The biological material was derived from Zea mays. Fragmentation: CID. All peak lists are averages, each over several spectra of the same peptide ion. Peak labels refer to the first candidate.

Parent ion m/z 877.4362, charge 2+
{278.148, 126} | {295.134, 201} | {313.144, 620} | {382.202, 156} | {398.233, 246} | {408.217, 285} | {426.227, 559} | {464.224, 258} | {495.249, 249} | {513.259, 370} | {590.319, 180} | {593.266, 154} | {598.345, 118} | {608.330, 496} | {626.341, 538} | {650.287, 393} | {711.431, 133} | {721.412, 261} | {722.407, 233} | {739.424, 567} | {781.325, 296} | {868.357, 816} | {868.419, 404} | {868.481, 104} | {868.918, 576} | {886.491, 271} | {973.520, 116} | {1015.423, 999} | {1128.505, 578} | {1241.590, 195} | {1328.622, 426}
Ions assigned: 278.148 (y2 +MK); 464.224 (y3 +W); 593.266 (y4 +E); 650.287 (y5 +G); 781.325 (y6 +M); 868.357 (y7 +S); 1015.423 (y8 +F); 1128.505 (y9 +L); 1241.590 (y10 +L); 1328.622 (y11 +S); 313.144 (b3 +PNT); 426.227 (b4 +I); 513.259 (b5 +S); 626.341 (b6 +L); 739.424 (b7 +L); 886.491 (b8 +F); 973.520 (b9 +S); 295.134 (b3-H2O); 408.217 (b4-H2O); 495.249 (b5-H2O); 608.330 (b6-H2O); 721.412 (b7-H2O); 868.481 (b8-H2O); 398.233 (a4); 598.345 (a6); 711.431 (a7); 868.419 (prec-H2O++); 722.407 (b7-H2O M+1); 868.918 (prec-H2O++ M+1)
Match: PNTISLLFSMGEWMK
Confidence: very strong, 99%
Formula: C80H124N18O22S2
Calculated mass: 1752.8579 Da
Share of listed intensity explained: 97%
Bonds covered: 11 of 14
From protein: TRIBOA-glucoside O-methyltransferase BX7 (BX7, B1P123)
Stretches of unproven order: P1-T3, M14-K15